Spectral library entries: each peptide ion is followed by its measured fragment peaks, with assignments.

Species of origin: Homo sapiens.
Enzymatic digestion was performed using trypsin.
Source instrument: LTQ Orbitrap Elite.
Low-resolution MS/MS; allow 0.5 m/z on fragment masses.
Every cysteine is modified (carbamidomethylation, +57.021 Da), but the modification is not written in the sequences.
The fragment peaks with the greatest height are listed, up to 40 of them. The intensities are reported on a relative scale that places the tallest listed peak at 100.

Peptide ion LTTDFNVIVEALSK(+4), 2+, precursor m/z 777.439
422.31: 5 (y4)
551.33: 13 (y5)
560.22: 6 (b5-H2O)
577.17: 6
578.32: 5 (b5)
650.46: 21 (y6)
657.45: 6
661.61: 22 (y12-H2O 2+)
670.60: 16 (y12 2+)
675.39: 5 (b6-NH3)
692.62: 8
703.47: 8
720.95: 13 (y13 2+)
750.76: 10
756.48: 15
759.78: 100
762.69: 10
763.54: 42 (y7)
764.64: 16 (y7 M+1)
768.66: 17 (precursor-H2O 2+)
848.91: 5
850.01: 7
862.60: 12 (y8)
863.65: 6 (y8 M+1)
881.69: 5
883.03: 6
904.69: 5 (b8)
924.83: 13
925.99: 15
976.67: 18 (y9)
977.64: 9 (y9 M+1)
986.60: 4 (b9-NH3)
993.68: 4
1006.53: 4
1008.62: 4
1123.70: 11 (y10)
1124.70: 7 (y10 M+1)
1238.72: 8 (y11)
1339.85: 16 (y12)
1340.83: 12 (y12 M+1)
Posterior probability: 0.99

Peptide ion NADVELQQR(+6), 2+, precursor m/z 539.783
181.19: 4 (y1)
185.95: 10 (b2)
249.04: 7
264.15: 11
277.02: 10
282.84: 8
301.04: 9 (b3)
309.16: 8 (y2)
372.14: 4 (a4)
395.62: 17
396.58: 6
400.12: 14 (b4)
437.17: 16 (y3)
445.53: 10
452.63: 13
453.43: 8
476.20: 14
518.54: 15
521.39: 34
522.28: 26
526.98: 13
527.90: 14
529.19: 15 (b5)
530.57: 100 (precursor-H2O 2+)
550.28: 19 (y4)
625.18: 5 (b6-NH3)
637.42: 8
642.23: 8 (b6)
652.24: 4
678.29: 5
679.32: 44 (y5)
727.44: 5
752.40: 5 (b7-H2O)
770.33: 6 (b7)
778.46: 20 (y6)
790.45: 7
825.36: 8
834.43: 12
851.31: 7
893.46: 30 (y7)
Posterior probability: 0.99